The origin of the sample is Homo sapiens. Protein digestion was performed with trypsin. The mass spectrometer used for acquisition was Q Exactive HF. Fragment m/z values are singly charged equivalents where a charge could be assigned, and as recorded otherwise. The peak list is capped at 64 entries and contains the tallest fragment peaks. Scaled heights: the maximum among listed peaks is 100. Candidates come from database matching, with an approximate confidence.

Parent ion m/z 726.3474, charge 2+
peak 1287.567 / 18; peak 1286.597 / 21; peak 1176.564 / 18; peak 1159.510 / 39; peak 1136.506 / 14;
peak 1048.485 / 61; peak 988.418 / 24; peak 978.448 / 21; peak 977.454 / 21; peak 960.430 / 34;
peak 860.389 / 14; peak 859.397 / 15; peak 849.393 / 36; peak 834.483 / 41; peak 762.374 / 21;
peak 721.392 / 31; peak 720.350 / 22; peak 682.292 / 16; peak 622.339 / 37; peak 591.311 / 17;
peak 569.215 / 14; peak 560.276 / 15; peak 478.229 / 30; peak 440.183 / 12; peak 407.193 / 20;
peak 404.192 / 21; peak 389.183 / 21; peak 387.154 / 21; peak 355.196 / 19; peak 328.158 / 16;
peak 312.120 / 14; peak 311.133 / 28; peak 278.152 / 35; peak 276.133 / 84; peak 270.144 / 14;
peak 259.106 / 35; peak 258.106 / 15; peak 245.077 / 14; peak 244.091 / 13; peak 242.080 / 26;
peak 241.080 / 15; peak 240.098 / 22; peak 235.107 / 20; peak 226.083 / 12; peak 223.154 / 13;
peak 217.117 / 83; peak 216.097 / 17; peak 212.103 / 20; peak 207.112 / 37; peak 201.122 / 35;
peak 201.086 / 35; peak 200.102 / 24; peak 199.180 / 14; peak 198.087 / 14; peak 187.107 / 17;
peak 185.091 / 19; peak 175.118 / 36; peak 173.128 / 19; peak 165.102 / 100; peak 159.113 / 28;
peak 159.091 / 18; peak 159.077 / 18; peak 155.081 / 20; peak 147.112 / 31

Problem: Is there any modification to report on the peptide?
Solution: None to report.

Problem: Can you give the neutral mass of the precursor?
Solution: Neutral mass = 2 × (m/z − 1.00728) = 1450.680 Da.

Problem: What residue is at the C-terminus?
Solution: That is lysine (K).

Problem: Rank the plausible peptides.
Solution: FQQAQEELAEMK
Posterior probability: 99%

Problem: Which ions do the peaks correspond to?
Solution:
mz,ion
147.112,y1 +K
278.152,y2 +M
407.193,y3 +E
478.229,y4 +A
591.311,y5 +L
720.350,y6 +E
849.393,y7 +E
977.454,y8 +Q
1048.485,y9 +A
1176.564,y10 +Q
276.133,b2 +FQ
404.192,b3 +Q
389.183,y3-H2O
960.430,y8-NH3
1159.510,y10-NH3
1286.597,y11-H2O
259.106,b2-NH3
1287.567,b11-H2O
328.158,int QQA

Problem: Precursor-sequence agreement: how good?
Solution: +2.8 ppm, based on a calculated m/z of 726.3454.